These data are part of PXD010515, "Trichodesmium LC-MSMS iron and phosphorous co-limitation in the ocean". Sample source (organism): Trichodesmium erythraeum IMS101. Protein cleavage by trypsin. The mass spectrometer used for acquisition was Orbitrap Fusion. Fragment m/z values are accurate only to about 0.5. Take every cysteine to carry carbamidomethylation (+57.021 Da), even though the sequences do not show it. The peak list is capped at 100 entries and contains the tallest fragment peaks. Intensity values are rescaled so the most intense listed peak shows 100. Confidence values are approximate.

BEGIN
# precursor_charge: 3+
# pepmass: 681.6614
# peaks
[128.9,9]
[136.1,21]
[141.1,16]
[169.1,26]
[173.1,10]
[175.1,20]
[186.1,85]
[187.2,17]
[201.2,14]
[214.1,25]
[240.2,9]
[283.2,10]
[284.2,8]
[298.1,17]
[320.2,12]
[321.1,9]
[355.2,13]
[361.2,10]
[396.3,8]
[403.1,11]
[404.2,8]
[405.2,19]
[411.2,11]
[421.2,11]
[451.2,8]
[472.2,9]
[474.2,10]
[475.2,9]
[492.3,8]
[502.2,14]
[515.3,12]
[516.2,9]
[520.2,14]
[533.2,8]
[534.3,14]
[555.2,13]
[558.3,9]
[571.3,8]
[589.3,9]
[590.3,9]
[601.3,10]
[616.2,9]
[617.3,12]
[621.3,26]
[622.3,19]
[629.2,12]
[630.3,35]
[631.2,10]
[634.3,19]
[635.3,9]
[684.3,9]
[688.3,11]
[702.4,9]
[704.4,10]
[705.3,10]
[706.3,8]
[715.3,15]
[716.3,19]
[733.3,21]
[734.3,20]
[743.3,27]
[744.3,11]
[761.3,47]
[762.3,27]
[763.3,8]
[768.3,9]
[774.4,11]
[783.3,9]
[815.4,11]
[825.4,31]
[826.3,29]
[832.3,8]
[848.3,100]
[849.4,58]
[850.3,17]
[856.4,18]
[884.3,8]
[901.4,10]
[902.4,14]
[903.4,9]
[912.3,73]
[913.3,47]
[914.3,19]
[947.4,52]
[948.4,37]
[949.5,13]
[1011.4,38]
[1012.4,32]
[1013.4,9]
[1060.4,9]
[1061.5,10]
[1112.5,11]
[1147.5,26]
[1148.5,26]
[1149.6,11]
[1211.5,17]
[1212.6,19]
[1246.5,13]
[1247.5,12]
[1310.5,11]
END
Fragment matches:
y1	175.1
y3	405.2
y4	534.3
y5	621.3
y6	768.3
y7	825.4
y8	912.3
y9	1011.4
y11	1211.5
b2	214.1
b3	361.2
b5	533.2
b6	634.3
b7	733.3
b8	832.3
b5-H2O	515.3
b6-H2O	616.2
b6-NH3	617.3
b7-H2O	715.3
b7-NH3	716.3
b8-NH3	815.4
a2	186.1
b6+i	635.3
y8+i	913.3
Candidate: NVFGDTVVSIVSGM[Oxidation]SETER, near certain
Chemical formula: C85H139N23O33S
Error: -0.1 ppm
Bond coverage: 14 of 18
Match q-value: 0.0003
Protein: Transketolase-like (Tery_0721, Q118C1)
Taxon: Trichodesmium erythraeum
Measured neutral mass: 2041.962 Da
Residues whose order the peaks leave open: N1-V2, G4-D5, S9-I10, T17-E18